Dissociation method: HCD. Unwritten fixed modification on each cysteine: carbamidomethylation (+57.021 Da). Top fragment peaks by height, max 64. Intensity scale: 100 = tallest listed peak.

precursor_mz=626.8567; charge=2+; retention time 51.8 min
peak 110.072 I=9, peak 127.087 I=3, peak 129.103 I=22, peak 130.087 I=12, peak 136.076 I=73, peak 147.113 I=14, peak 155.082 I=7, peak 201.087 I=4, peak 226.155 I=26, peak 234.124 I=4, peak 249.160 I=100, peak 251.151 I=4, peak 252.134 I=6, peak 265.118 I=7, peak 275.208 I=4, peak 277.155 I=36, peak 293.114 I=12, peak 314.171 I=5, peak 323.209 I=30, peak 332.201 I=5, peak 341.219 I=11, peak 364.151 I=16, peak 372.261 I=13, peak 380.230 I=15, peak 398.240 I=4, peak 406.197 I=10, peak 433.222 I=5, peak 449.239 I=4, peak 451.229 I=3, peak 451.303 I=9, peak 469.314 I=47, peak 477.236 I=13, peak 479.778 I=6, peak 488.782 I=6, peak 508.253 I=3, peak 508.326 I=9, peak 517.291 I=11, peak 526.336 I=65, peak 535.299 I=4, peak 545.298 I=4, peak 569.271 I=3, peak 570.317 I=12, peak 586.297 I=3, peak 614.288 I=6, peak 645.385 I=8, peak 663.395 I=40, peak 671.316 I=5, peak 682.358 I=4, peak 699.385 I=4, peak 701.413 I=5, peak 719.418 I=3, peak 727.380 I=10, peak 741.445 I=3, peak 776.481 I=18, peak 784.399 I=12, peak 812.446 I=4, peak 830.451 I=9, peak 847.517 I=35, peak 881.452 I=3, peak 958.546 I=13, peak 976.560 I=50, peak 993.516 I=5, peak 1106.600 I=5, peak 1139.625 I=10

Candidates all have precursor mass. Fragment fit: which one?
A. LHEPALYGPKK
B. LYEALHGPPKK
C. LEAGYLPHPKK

B, peptide LYEALHGPPKK. Compare the matched b and y ions: 9 for A, 20 for B and 8 for C.

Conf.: confident, 99%
Marked peaks: [(110.072, "imm(H)"), (127.087, "int. GP-CO"), (129.103, "y1-H2O"), (130.087, "y1-NH3"), (136.076, "imm(Y)"), (147.113, "y1"), (155.082, "int. GP"), (201.087, "int. EA"), (226.155, "int. PK"), (249.160, "a2"), (251.151, "int. LH"), (252.134, "int. GPP"), (265.118, "int. YE-CO"), (275.208, "y2"), (277.155, "b2"), (293.114, "int. YE"), (314.171, "int. EAL"), (323.209, "int. PPK"), (332.201, "y6(2+)"), (364.151, "int. YEA"), (372.261, "y3"), (380.230, "y7-NH3(2+)"), (406.197, "b3"), (449.239, "a4"), (451.229, "int. EALH"), (451.303, "y4-H2O"), (469.314, "y4"), (477.236, "b4"), (479.778, "y9-H2O(2+)"), (488.782, "y9(2+)"), (526.336, "y5"), (570.317, "y10(2+)"), (663.395, "y6"), (699.385, "a6"), (727.380, "b6"), (776.481, "y7"), (784.399, "b7"), (847.517, "y8"), (881.452, "b8"), (958.546, "y9-H2O"), (976.560, "y9"), (1106.600, "b10"), (1139.625, "y10")]